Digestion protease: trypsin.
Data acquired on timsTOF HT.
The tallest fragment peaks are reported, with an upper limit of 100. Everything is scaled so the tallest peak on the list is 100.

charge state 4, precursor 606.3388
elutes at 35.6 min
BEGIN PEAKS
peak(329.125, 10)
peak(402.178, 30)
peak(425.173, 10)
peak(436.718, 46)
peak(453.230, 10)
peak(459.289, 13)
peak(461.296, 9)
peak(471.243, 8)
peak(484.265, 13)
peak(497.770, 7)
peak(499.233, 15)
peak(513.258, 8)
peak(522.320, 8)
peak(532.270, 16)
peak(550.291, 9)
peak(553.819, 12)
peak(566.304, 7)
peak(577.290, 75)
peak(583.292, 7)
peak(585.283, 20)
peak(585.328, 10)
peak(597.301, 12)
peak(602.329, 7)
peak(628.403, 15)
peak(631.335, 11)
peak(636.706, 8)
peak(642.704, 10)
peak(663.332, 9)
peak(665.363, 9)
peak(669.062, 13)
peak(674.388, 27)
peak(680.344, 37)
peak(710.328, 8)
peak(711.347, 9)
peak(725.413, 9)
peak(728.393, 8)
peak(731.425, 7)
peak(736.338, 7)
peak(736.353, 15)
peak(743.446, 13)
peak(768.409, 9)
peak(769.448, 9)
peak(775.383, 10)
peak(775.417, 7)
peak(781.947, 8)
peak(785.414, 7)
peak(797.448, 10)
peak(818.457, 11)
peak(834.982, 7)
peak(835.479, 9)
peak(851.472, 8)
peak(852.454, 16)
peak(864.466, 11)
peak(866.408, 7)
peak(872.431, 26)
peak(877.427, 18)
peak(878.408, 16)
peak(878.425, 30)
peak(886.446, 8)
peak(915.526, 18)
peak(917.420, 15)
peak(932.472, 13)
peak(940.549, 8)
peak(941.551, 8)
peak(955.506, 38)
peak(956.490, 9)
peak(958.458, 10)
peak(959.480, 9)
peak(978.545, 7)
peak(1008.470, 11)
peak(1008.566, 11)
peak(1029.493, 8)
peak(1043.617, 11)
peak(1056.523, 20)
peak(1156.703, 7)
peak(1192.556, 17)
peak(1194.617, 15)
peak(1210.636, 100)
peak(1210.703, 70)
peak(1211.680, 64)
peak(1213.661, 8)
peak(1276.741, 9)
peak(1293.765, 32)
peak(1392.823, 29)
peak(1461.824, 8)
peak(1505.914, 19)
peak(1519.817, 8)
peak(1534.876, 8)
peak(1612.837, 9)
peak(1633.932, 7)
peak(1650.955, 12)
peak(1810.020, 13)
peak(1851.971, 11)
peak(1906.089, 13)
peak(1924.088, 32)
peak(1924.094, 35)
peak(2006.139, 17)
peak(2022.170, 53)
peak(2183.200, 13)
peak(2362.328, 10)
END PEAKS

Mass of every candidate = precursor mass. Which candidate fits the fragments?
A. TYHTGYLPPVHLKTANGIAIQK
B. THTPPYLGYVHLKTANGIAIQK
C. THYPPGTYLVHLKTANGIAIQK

C, that is, THYPPGTYLVHLKTANGIAIQK. How many b and y ions does each candidate match? 10 for A, 8 for B and 15 for C.

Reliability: confident
Marked peaks:
m/z 402.178: b3
m/z 459.289: y4
m/z 499.233: b4
m/z 522.320: y10++
m/z 674.388: y19+++
m/z 736.338: b7-H2O
m/z 743.446: y7
m/z 797.448: y8-NH3
m/z 834.982: y15++
m/z 835.479: y15++ isotope
m/z 915.526: y9
m/z 917.420: b8
m/z 1043.617: y10
m/z 1156.703: y11
m/z 1276.741: y12-NH3
m/z 1293.765: y12
m/z 1392.823: y13
m/z 1505.914: y14
m/z 1650.955: y15-H2O
m/z 1810.020: y17-NH3
m/z 1906.089: y18-H2O
m/z 1924.094: y18